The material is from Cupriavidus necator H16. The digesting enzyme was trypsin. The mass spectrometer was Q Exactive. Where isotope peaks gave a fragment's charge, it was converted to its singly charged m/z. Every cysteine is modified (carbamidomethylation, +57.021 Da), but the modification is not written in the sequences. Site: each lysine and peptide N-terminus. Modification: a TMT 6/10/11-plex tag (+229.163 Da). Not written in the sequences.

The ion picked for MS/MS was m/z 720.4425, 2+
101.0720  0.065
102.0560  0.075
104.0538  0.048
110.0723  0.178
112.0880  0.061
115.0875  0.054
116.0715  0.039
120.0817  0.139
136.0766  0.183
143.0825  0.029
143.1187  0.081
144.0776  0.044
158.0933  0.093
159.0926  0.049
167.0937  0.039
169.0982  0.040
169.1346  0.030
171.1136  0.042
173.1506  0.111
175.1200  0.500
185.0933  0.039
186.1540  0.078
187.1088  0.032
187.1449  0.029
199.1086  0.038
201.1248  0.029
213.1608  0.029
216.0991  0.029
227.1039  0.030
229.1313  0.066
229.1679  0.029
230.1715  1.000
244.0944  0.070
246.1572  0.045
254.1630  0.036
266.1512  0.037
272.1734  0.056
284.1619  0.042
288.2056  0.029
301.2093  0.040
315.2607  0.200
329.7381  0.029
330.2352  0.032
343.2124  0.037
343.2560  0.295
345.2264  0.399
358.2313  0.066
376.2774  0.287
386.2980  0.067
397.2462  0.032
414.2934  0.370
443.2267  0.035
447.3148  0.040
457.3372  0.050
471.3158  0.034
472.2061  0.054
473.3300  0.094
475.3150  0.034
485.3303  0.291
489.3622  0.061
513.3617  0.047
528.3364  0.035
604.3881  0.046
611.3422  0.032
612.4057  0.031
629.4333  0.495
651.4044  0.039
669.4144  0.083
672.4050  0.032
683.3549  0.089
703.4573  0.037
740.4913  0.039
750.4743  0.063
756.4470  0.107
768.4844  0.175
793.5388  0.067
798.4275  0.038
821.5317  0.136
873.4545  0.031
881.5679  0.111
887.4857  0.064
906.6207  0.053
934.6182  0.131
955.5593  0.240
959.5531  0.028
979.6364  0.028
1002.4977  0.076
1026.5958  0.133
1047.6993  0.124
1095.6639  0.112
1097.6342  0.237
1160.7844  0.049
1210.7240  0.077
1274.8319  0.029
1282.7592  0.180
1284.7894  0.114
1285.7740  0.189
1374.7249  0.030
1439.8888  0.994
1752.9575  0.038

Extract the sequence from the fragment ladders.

Since the precursor at m/z 720.4425 has charge 2+, its neutral mass is 1438.870 Da.

The y ladder begins at 19.018 (water plus a proton) and is read from the C-terminus:
y1 175.1200: +156.1022 = R
y2 246.1572: +71.0372 = A
y3 345.2264: +99.0692 = V
y(n) 672.4050: +327.1786 = a gap of unknown composition
y(n) 955.5593: +283.1543 = a gap of unknown composition
y(n) 1026.5958: +71.0365 = A
y(n) 1097.6342: +71.0384 = A
Last y ion to MH+: 342.24 = L/I with the terminal +229.16

Here is the b series, read from the N-terminus and starting from a proton (1.007):
b1 343.2560: +342.2487 = L/I with the terminal +229.16
b2 414.2934: +71.0374 = A
b3 485.3303: +71.0369 = A
b5 669.4144: +184.0841 = possibly P + S
b6 768.4844: +99.0700 = V
b7 881.5679: +113.0835 = L/I
b9 1095.6639: +214.0960 = possibly D + V
Difference between MH+ less water and the last b ion: 326.20 = a gap of unknown composition

Sequence with mass gaps: LAA<184.0841>VL<214.0960>VAR. L stands for leucine or isoleucine, which have the same mass.

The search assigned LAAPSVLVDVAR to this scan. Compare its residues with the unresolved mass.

184.0841 Da is PS, whose residues add up to 184.085.
214.0960 Da is VD, whose residues add up to 214.095.
Peptide mass: 1438.871 Da (calculated).

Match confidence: 99%
Fragment matches: 230.17 whole tag; 1439.89 prec; 175.12 y1; 345.23 y3; 414.29 b2; 343.26 b1; 485.33 b3; 955.56 y9; 1097.63 y11; 315.26 a1; 768.48 b6; 1026.60 y10; 1095.66 b9; 881.57 b7; 158.09 y1-NH3; 669.41 b5; 386.30 a2; 229.13 y2-NH3; 750.47 b6-H2O; 112.09 immonium R-NH3; 457.34 a3; 246.16 y2; 284.16 internal PSV; 651.40 b5-H2O; 740.49 a6; 266.15 internal PSV-H2O; 443.23 y4-NH3; 397.25 internal PSVL; 672.41 y6; 611.34 internal PSVLVD